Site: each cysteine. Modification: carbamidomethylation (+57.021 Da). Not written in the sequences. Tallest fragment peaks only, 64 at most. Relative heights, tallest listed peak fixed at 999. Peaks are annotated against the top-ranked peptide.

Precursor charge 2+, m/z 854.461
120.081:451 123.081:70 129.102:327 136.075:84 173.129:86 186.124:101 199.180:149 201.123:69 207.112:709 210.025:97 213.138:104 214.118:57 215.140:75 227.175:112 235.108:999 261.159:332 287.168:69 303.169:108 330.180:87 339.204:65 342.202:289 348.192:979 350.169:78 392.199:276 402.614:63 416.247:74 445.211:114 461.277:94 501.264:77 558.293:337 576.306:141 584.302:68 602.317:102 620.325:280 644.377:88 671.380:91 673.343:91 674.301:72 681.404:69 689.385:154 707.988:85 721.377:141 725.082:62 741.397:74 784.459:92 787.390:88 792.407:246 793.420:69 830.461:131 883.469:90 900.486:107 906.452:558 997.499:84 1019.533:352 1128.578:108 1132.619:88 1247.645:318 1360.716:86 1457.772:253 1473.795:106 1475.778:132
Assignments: b2 = 235.108 | b3 = 348.192 | a2 = 207.112 | y9 = 906.452 | immonium F = 120.081 | y10 = 1019.533 | b5-H2O = 558.293 | int(FL) = 261.159 | y12 = 1247.645 | int(LLD) = 342.202 | y6 = 620.325 | b14-H2O = 1457.772 | y8 = 792.407 | b6 = 689.385 | int(LL-CO) = 199.180 | b5 = 576.306 | y7 = 721.377 | b14 = 1475.778 | y9-NH3++ = 445.211 | int(LL) = 227.175 | b11-NH3 = 1128.578 | y14 = 1473.795 | y6-H2O = 602.317 | int(GK) = 186.124 | b4 = 461.277 | b7-H2O = 784.459 | b6-H2O = 671.380 | y11 = 1132.619 | b3-H2O = 330.180 | y13 = 1360.716 | int(SL-CO) = 173.129 | y10-H2O++ = 501.264 | y2-H2O = 215.140 | int(SL) = 201.123
Assignment: SFLLDLLNATGKDSLT (0.99)
Formula: C76H126N18O26
Protein: ATP-dependent RNA helicase DDX3X (DDX3X, O00571)

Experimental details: Sample from Homo sapiens. Conditions of this sample: material: lung tissue; clinical group: lung adenocarcinoma tumor; method: nanoLC-MS/MS, Q Exactive Plus, data-dependent, label-free. Fragmentation used: HCD.